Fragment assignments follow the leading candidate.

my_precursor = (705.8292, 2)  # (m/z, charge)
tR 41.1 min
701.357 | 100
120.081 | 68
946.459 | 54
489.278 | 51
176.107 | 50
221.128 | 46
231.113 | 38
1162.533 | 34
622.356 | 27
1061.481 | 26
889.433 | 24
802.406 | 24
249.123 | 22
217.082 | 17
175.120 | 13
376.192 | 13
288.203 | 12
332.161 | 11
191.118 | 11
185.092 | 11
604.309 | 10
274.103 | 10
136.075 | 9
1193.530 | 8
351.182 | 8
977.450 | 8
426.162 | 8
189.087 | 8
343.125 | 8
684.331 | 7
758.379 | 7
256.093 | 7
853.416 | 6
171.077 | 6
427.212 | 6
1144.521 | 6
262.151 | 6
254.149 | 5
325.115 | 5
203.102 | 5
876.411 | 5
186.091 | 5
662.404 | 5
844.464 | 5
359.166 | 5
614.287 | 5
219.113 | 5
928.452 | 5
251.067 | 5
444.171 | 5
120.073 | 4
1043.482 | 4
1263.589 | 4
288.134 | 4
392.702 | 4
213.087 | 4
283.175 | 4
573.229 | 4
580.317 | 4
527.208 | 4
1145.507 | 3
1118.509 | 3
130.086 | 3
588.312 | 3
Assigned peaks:
175.120: y1 +R
262.151: y2 +S
376.192: y3 +N
489.278: y4 +I
604.309: y5 +D
701.357: y6 +P
351.182: y6^2+
802.406: y7 +T
889.433: y8 +S
946.459: y9 +G
1061.481: y10 +D
1162.533: y11 +T
1263.589: y12 +T
249.123: b2 +FT
359.166: y3-17
684.331: y6-17
392.702: y7-18^2+
928.452: y9-18
1043.482: y10-18
1144.521: y11-18
1145.507: y11-17
231.113: b2-18
332.161: b3-18
221.128: a2
171.077: internal-ST-18
185.092: internal-PD-28
189.087: internal-ST
203.102: internal-TT
213.087: internal-PD
217.082: internal-TD
256.093: internal-TDG-18
274.103: internal-TDG
120.081: imm(F)
Sequence: FTTDGSTPDINSR 0.99
Mods: none
Molecular formula: C58H91N17O24
Monoisotopic mass: 1409.6423 Da
Share of listed intensity explained: 73%
Source protein: beta-N-acetylhexosaminidase (GCM10007049_12340, A0A918PSJ3)
Position in protein: 577-589
Measured neutral mass: 1409.644 Da

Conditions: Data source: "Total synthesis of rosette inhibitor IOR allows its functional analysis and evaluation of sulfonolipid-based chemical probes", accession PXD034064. Digest: trypsin.